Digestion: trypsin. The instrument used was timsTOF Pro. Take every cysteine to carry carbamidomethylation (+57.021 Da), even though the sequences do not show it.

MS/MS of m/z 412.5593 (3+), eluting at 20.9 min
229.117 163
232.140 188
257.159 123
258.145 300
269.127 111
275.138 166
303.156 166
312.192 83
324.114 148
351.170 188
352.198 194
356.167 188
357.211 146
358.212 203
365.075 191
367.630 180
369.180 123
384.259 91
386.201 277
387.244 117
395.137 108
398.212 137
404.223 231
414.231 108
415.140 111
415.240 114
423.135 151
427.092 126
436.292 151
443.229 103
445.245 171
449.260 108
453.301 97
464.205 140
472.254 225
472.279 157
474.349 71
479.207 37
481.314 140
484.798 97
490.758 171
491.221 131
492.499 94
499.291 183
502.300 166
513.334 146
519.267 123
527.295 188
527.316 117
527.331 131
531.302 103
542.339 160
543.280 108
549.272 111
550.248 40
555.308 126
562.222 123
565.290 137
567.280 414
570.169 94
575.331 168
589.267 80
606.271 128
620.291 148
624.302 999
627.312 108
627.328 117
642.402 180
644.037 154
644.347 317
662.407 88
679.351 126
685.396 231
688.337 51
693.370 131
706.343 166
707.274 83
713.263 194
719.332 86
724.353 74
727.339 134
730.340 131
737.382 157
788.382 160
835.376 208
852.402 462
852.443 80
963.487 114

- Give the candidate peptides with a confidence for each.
  AAIKDIGYEQK
Certainty: 0.99

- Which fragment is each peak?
  624.30 y5, 852.40 y7, 567.28 y4, 258.15 y2-NH3, 386.20 y3-H2O, 472.25 b9-H2O^2+, 835.38 y7-NH3, 499.29 b5, 490.76 y8^2+, 275.14 y4-H2O^2+, 737.38 y6, 357.21 internal IKD, 257.16 y2-H2O, 963.49 y8-NH3, 549.27 y4-H2O, 384.26 b4, 550.25 y4-NH3

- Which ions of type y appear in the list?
  y4, y5, y6, y7 and y8.

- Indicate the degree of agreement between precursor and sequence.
  The m/z calculates to 412.5592, so the error is +0.3 ppm.

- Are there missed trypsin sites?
  1 missed: after K4.

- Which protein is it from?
  Methionine adenosyltransferase (metK, A0A0H3C5U2), residues 88 to 98.